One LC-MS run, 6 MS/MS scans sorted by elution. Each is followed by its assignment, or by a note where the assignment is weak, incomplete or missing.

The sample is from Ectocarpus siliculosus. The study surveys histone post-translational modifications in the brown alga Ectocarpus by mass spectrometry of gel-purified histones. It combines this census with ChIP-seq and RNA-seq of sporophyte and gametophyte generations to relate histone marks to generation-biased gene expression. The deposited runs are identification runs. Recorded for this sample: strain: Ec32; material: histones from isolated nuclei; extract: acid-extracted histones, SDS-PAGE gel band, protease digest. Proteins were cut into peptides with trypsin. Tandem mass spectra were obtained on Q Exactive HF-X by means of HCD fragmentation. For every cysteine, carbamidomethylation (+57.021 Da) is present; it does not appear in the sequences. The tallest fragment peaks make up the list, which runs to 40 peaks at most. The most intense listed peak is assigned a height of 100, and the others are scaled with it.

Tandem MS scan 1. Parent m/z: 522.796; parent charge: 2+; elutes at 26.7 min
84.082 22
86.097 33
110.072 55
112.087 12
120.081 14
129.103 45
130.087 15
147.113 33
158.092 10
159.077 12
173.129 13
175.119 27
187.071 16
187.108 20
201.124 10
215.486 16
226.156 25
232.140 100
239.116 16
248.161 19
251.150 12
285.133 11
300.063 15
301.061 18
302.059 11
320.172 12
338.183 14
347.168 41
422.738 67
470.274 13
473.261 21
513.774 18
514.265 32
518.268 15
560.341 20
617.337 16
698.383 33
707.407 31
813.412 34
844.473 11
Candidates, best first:
#1 VTHFAVAATK (0.99)
Annotation: immonium K-NH3 at 84.08, immonium H at 110.07, immonium F at 120.08, y1-H2O at 129.10, y1-NH3 at 130.09, y1 at 147.11, a2 at 173.13, b2 at 201.12, y2 at 248.16, b3-H2O at 320.17, b3 at 338.18, y8²⁺ at 422.74, y9²⁺ at 473.26, y6 at 560.34, y7 at 707.41, y8 at 844.47

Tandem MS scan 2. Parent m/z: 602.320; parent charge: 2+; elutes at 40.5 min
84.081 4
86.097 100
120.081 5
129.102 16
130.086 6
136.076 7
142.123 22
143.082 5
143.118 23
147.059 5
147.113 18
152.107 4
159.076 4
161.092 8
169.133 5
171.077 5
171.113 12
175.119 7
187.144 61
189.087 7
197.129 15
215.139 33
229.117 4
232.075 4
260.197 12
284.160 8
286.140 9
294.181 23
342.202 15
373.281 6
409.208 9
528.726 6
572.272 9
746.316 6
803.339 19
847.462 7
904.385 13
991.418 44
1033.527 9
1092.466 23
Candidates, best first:
#1 AVDASNSSLLAR (0.80)
Annotation: immonium L/I at 86.10, a2 at 143.12, b2 at 171.11, y1 at 175.12, b3 at 286.14, y8 at 847.46, y10 at 1033.53

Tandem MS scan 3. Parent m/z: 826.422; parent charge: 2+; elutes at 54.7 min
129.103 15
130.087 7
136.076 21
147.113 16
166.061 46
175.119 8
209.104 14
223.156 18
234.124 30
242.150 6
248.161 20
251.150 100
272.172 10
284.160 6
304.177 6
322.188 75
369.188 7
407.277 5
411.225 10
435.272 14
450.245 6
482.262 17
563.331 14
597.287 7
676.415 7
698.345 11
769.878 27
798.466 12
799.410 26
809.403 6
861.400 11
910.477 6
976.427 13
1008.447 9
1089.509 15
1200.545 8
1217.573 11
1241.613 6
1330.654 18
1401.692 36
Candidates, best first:
#1 IHALQLDYTDAYTK (0.99)
Annotation: y1-H2O at 129.10, y1-NH3 at 130.09, immonium Y at 136.08, y1 at 147.11, internal HA at 209.10, a2 at 223.16, internal LQ at 242.15, y2 at 248.16, b2 at 251.15, b3-H2O at 304.18, b3 at 322.19, a4 at 407.28, y3 at 411.23, b4 at 435.27, internal HALQ at 450.25, y4 at 482.26, b5 at 563.33, y5 at 597.29, b6 at 676.42, y13²⁺ at 769.88, y7 at 861.40, y8 at 976.43, y9 at 1089.51, y10-NH3 at 1200.55, y10 at 1217.57, b11 at 1241.61, y11 at 1330.65, y12 at 1401.69

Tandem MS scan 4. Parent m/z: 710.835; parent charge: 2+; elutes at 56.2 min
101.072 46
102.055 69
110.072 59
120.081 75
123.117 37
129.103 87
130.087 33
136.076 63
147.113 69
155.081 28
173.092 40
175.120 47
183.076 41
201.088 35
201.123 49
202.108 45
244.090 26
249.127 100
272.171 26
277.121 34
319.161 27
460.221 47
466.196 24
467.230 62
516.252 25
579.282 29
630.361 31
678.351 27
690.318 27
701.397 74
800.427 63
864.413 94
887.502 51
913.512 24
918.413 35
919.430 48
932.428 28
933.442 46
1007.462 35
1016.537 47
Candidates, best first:
#1 EAENLGEVLM[Oxidation]GDK (0.99)
Annotation: a1 at 102.06, y1-H2O at 129.10, y1-NH3 at 130.09, y1 at 147.11, a2 at 173.09, b2-H2O at 183.08, b2 at 201.09, y3 at 319.16, y4 at 466.20, y5 at 579.28, y6 at 678.35, y8 at 864.41

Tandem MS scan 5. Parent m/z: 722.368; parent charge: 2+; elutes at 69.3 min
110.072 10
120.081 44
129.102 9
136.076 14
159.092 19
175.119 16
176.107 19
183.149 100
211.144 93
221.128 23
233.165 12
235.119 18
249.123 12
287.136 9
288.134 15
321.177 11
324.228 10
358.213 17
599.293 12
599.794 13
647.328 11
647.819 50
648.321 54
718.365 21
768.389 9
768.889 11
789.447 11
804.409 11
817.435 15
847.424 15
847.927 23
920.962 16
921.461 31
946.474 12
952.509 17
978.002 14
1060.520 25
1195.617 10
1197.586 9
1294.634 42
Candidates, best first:
#1 FTGWYNIQLSSK (0.90)
Annotation: immonium F at 120.08, y1-H2O at 129.10, immonium Y at 136.08, immonium W at 159.09, a2 at 221.13, b2 at 249.12, b3-H2O at 288.13, y3 at 321.18, y7 at 789.45, y8 at 952.51, y10 at 1195.62
Another precursor seems to contribute: IPLFSAAGLPHNEVAAQICR (3+, m/z 722.05): y1 at 175.12, b2 at 211.14, b3 at 324.23, y5 at 647.33, y6 at 718.37, y7 at 817.44, y8 at 946.47, y9 at 1060.52, y10 at 1197.59, y11 at 1294.63

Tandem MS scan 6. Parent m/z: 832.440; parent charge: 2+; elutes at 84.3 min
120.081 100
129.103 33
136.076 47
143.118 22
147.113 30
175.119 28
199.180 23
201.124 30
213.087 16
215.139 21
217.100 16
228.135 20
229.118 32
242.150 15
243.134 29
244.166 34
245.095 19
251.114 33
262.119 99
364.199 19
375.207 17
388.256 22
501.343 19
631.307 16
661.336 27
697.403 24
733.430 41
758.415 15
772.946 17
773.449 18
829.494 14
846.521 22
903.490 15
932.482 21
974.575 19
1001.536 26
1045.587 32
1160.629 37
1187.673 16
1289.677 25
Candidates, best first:
#1 FNLEDAQITMIQLK (0.99)
Annotation: immonium F at 120.08, y1-H2O at 129.10, y1 at 147.11, internal IT at 215.14, internal NL at 228.14, internal QI at 242.15, internal LE at 243.13, b2-NH3 at 245.10, b2 at 262.12, b3 at 375.21, y3 at 388.26, y4 at 501.34, y6 at 733.43, y7-NH3 at 829.49, y7 at 846.52, y8 at 974.58, y9 at 1045.59, y10 at 1160.63, y11 at 1289.68